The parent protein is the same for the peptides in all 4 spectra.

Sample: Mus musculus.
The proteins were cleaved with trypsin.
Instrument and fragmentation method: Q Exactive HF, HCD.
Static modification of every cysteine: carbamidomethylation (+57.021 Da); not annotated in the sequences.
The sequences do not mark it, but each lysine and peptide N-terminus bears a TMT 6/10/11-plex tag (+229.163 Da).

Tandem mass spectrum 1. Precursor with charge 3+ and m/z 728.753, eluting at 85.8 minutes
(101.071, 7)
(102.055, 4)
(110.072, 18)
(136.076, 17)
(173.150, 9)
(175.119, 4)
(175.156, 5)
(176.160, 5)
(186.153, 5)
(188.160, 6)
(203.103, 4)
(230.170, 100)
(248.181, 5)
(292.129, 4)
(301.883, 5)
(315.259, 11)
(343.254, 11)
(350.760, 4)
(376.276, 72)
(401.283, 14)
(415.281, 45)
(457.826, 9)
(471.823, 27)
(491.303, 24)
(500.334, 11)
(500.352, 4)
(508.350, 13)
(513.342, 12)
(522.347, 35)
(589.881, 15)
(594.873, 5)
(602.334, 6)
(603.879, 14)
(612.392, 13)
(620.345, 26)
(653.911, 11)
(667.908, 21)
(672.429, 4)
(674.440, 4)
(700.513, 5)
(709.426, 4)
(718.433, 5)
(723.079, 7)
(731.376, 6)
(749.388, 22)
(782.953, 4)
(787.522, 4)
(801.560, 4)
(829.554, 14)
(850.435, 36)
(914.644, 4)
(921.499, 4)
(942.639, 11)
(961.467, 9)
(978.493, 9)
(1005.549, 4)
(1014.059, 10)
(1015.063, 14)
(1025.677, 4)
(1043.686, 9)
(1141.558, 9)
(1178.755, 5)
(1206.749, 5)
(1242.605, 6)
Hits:
1) IKELTYQTEEDK (confidence 0.99)
Peak identities:
376.276  y(1)
491.303  y(2)
620.345  y(3)
749.388  y(4)
850.435  y(5)
978.493  y(6)
1141.558  y(7)
1242.605  y(8)
921.499  y(11)^2
343.254  b(1)
700.513  b(2)
350.760  b(2)^2
829.554  b(3)
415.281  b(3)^2
942.639  b(4)
471.823  b(4)^2
1043.686  b(5)
522.347  b(5)^2
1206.749  b(6)
603.879  b(6)^2
667.908  b(7)^2
718.433  b(8)^2
782.953  b(9)^2
602.334  y(3)-H2O
731.376  y(4)-H2O
961.467  y(6)-NH3
1025.677  b(5)-H2O
513.342  b(5)-H2O^2
594.873  b(6)-H2O^2
709.426  b(8)-H2O^2
315.259  a(1)
801.560  a(3)
914.644  a(4)
1178.755  a(6)
723.079  precursor-NH3^3
292.129  internal YQ
101.071  Imm-Q
102.055  Imm-E
136.076  Imm-Y
230.170  cleaved tag

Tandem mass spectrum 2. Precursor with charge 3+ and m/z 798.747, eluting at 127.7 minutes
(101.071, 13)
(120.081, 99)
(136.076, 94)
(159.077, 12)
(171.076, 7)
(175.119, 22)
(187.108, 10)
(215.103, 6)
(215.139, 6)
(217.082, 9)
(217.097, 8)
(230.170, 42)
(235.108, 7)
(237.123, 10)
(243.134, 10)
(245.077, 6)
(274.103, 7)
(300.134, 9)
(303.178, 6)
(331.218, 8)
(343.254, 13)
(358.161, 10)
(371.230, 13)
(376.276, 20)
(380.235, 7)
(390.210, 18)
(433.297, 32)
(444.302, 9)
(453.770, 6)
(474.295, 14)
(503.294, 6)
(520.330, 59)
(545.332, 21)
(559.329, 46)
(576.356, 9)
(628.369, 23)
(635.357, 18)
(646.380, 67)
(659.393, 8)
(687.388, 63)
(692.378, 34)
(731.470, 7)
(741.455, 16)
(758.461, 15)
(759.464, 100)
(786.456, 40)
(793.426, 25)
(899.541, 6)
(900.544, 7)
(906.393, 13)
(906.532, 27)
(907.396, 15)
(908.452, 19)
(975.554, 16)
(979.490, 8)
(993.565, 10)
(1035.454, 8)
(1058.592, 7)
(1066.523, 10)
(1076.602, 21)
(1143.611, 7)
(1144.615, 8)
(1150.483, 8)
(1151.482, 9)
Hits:
1) LMATLFSTYASADTGDSGK (confidence 0.99)
Peak identities:
376.276  y(1)
433.297  y(2)
520.330  y(3)
635.357  y(4)
692.378  y(5)
793.426  y(6)
908.452  y(7)
979.490  y(8)
1066.523  y(9)
343.254  b(1)
474.295  b(2)
545.332  b(3)
646.380  b(4)
759.464  b(5)
906.532  b(6)
993.565  b(7)
628.369  b(4)-H2O
741.455  b(5)-H2O
975.554  b(7)-H2O
1076.602  b(8)-H2O
731.470  a(5)
159.077  internal AS
215.139  internal TL
217.082  internal DT
217.097  internal FS-H2O
235.108  internal FS
274.103  internal SAD
120.081  Imm-F
136.076  Imm-Y
230.170  cleaved tag

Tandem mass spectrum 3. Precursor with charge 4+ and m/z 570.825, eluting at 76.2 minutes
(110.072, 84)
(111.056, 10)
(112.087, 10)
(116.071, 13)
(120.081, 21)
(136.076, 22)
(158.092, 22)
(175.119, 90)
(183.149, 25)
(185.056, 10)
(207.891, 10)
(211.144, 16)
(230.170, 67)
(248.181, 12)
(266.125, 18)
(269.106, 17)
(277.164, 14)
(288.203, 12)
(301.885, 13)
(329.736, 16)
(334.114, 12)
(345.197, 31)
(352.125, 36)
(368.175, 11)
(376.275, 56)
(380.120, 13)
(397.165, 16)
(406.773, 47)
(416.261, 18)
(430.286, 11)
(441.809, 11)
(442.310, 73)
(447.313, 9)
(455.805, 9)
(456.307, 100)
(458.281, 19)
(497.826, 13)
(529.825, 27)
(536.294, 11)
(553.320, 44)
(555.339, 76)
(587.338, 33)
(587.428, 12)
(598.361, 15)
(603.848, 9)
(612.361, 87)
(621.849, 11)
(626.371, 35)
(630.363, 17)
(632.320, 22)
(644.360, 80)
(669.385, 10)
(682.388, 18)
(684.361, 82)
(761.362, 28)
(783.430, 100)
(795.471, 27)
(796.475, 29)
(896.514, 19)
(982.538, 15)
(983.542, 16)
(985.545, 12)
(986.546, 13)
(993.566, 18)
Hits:
1) KAPGVM(ox)DNPLVMHQLR (confidence 0.99)
Peak identities:
175.119  y(1)
288.203  y(2)
416.261  y(3)
553.320  y(4)
277.164  y(4)^2
684.361  y(5)
783.430  y(6)
896.514  y(7)
993.566  y(8)
587.428  b(1)
329.736  b(2)^2
406.773  b(4)^2
456.307  b(5)^2
529.825  b(6)^2
587.338  b(7)^2
644.360  b(8)^2
158.092  y(1)-NH3
536.294  y(4)-NH3
183.149  internal PL-CO
211.144  internal PL
266.125  internal HQ
269.106  internal MH
368.175  internal VMH
397.165  internal MHQ
110.072  Imm-H
112.087  Imm-R-NH3
230.170  cleaved tag

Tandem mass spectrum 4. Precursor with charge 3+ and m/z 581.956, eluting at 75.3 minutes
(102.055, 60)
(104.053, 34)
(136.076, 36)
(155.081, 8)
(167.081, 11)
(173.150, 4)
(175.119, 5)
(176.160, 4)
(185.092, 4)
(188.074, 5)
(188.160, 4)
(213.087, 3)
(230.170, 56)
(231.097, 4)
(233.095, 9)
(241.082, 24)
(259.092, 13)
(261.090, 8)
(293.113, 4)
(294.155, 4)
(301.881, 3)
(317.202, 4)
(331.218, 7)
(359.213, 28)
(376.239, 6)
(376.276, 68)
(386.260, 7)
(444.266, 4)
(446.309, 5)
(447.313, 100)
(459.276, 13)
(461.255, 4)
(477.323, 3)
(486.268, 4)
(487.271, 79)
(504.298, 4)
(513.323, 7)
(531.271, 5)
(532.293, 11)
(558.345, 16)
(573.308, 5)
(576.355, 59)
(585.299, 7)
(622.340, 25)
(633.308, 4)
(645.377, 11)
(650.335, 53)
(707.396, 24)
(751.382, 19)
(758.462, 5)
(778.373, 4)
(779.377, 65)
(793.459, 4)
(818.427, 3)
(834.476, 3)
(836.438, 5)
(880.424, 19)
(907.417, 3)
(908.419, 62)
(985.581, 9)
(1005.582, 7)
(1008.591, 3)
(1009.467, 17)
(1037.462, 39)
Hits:
1) EQYEEEMEAK (confidence 0.99)
Peak identities:
376.276  y(1)
447.313  y(2)
576.355  y(3)
707.396  y(4)
836.438  y(5)
359.213  b(1)
487.271  b(2)
650.335  b(3)
779.377  b(4)
908.419  b(5)
1037.462  b(6)
558.345  y(3)-H2O
818.427  y(5)-H2O
633.308  b(3)-NH3
331.218  a(1)
459.276  a(2)
622.340  a(3)
751.382  a(4)
880.424  a(5)
1009.467  a(6)
231.097  internal EE-CO
233.095  internal EM-CO
241.082  internal EE-H2O
259.092  internal EE
261.090  internal EM
293.113  internal YE
102.055  Imm-E
104.053  Imm-M
136.076  Imm-Y
230.170  cleaved tag
Likely also present: SSGALLPKPQMR [z=3] - y(1) 175.119, b(3) 461.255, y(4) 531.271, b(4) 532.293, b(5) 645.377, b(6) 758.462, y(6) 985.581

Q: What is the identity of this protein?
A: Myosin-6 (Myh6, Q02566).